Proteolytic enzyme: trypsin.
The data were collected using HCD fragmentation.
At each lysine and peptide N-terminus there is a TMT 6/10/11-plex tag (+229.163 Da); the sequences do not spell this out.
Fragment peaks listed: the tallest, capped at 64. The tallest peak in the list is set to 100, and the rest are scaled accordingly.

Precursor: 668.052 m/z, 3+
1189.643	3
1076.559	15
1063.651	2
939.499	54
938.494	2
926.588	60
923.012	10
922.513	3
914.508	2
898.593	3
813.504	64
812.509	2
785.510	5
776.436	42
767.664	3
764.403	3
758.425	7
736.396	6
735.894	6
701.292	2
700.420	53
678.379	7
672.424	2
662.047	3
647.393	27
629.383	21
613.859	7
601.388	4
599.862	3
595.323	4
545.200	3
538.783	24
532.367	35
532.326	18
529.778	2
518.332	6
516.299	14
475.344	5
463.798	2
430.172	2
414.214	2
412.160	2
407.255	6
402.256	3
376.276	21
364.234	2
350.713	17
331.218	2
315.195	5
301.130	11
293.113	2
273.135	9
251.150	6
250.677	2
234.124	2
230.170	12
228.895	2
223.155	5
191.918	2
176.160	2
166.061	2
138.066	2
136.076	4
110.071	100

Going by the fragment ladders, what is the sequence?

From precursor m/z 668.052 and charge 3+, the neutral mass comes to 2001.134 Da.

With water plus a proton (19.018) as the starting point, the y ladder from the C-terminus reads:
y1 376.276: +357.258 = K(+229.16)
y2 475.344: +99.068 = V
y3 532.367: +57.023 = G
y4 647.393: +115.026 = D
y5 776.436: +129.043 = E
y6 939.499: +163.063 = Y
y7 1076.559: +137.060 = H
y8 1189.643: +113.084 = L/I
Delta (MH+ - last y): 812.50 = a stretch of undetermined residues

b ladder from the N-terminus, baseline proton = 1.007:
b1 331.218: +330.211 = T with the terminal +229.16
b2 402.256: +71.038 = A
b3 516.299: +114.043 = N
b4 629.383: +113.084 = L/I
b5 700.420: +71.037 = A
b6 813.504: +113.084 = L/I
b7 926.588: +113.084 = L/I
b8 1063.651: +137.063 = H

The matched peptide reads TANIALLHYEDGVK and has a calculated mass of 2001.130 Da. The mass differences alone cannot distinguish L from I.

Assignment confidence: very high
Fragment ions: 110.071 immonium H, 813.504 b6, 926.588 b7, 939.499 y6, 700.420 b5, 776.436 y5, 532.367 y3, 647.393 y4, 538.783 y7 2+, 629.383 b4, 376.276 y1, 532.326 b8 2+, 1076.559 y7, 516.299 b3, 230.170 intact tag, 301.130 int. HY, 273.135 int. HY-CO, 678.379 b10 2+, 613.859 b9 2+, 758.425 y5-H2O, 251.150 int. LH, 736.396 b11 2+ M+1, 735.894 b11 2+, 315.195 y4-H2O 2+, 475.344 y2, 223.155 int. LH-CO, 785.510 a6, 601.388 a4, 136.076 immonium Y, 595.323 y8 2+, 898.593 a7, 662.047 parent-H2O 3+, 1189.643 y8, 764.403 b12 2+, 402.256 b2, 545.200 int. HYED, 412.160 int. HYE-H2O, 331.218 b1, 529.778 y7-H2O 2+, 672.424 a5, 364.234 int. LLH, 414.214 int. LHY, 1063.651 b8, 430.172 int. HYE, 293.113 int. YE